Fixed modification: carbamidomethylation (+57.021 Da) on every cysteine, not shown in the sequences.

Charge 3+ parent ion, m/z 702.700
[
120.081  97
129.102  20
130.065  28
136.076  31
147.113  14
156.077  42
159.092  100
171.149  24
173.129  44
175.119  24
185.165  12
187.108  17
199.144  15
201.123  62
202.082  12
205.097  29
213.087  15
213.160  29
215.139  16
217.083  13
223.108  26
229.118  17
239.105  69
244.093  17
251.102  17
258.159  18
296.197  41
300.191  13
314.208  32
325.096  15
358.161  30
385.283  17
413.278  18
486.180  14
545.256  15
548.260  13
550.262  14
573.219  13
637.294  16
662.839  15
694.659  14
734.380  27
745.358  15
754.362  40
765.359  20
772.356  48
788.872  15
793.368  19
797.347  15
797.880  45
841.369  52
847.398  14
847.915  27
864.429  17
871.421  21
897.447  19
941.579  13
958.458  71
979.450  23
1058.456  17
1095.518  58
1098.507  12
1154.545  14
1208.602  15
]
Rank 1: LSLVVSPDSIHSVAPENEGR
ID confidence: confident
Next best: nothing close
Elemental formula: C90H148N26O32
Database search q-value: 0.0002
Peptide ends: one end was not made by the enzyme
Residues the ladder does not order: L1-S2, P7-S9, A14-G19
Annotated peaks:
- a2, 173.129
- y1, 175.119
- b2, 201.123
- b3-H2O, 296.197
- internal SLV, 300.191
- b3, 314.208
- a4, 385.283
- b4, 413.278
- y10++, 548.260
- internal PDSIH, 550.262
- internal PDSIHS, 637.294
- y14-H2O++, 745.358
- y14++, 754.362
- y7, 772.356
- y15-H2O++, 788.872
- y15++, 797.880
- y8, 871.421
- y9, 958.458
- y10, 1095.518
- y11, 1208.602

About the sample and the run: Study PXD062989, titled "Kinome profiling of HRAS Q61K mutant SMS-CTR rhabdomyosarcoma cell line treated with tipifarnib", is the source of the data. The sample is from Homo sapiens. Sample details: strain: SMS-CTR; material: rhabdomyosarcoma cell line; genotype: HRAS Q61K mutant; extract: multiplexed kinase inhibitor bead enrichment. enzyme=trypsin. Instrument used: Q Exactive HF. Fragmentation used: HCD.